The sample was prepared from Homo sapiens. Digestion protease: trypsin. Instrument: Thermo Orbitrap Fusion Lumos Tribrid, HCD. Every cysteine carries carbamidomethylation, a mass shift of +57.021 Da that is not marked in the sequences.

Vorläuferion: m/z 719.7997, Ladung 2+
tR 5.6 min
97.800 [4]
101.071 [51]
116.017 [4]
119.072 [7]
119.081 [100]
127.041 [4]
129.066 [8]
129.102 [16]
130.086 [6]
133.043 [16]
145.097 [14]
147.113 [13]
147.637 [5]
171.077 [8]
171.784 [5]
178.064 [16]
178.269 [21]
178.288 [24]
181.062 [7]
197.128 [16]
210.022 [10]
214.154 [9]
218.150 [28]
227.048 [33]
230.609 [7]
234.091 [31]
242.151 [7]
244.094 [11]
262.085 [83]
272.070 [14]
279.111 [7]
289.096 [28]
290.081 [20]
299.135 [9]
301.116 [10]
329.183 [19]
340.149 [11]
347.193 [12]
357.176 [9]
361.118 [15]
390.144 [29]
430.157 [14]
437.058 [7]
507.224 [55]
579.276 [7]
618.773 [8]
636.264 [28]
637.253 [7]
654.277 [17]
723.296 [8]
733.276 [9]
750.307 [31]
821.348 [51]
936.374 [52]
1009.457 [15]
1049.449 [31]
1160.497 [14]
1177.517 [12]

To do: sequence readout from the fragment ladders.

The precursor, m/z 719.7997 with charge state 2+, has neutral mass 1437.585 Da.

y-ion series, C-terminus onward, starting at 19.018 (water plus a proton):
y1 147.113: +128.095 = K
y2 218.150: +71.037 = A
y3 347.193: +129.043 = E
y4 507.224: +160.031 = C(+57.02)
y5 636.264: +129.040 = E
y6 750.307: +114.043 = N
y7 821.348: +71.041 = A
y8 936.374: +115.026 = D
y9 1049.449: +113.075 = L/I
y10 1177.517: +128.068 = Q
Interval from the last y ion to the full peptide (MH+): 261.08 = tentatively C(+57.02) + T, or M(+15.99) + N, order unknown

b series from the N-terminal end, starting value H+ (1.007):
b2 262.085: +261.078 = tentatively C(+57.02) + T, or M(+15.99) + N, order unknown
b3 390.144: +128.059 = Q

These singly charged ions give only part of the sequence: {261.078}QLDANECEAK. L = Leu or Ile.

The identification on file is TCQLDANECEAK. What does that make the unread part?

261.078: TC[Carbamidomethyl], 261.078 by calculation
Whole peptide: calculated 1437.586 Da, measured 1437.585.

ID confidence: 0.99
Assignments: 101.071 imm Q | 129.102 y1-H2O | 130.086 y1-NH3 | 133.043 imm C(cam) | 147.113 y1 | 214.154 int QL-CO | 218.150 y2 | 234.091 a2 | 242.151 int QL | 244.094 int NE | 262.085 b2 | 272.070 int EC-H2O | 289.096 int CQ | 290.081 int EC | 301.116 int DAN | 329.183 y3-H2O | 347.193 y3 | 357.176 int QLD | 361.118 int CEA | 390.144 b3 | 430.157 int DANE | 507.224 y4 | 636.264 y5 | 733.276 y6-NH3 | 750.307 y6 | 821.348 y7 | 936.374 y8 | 1049.449 y9 | 1160.497 y10-NH3 | 1177.517 y10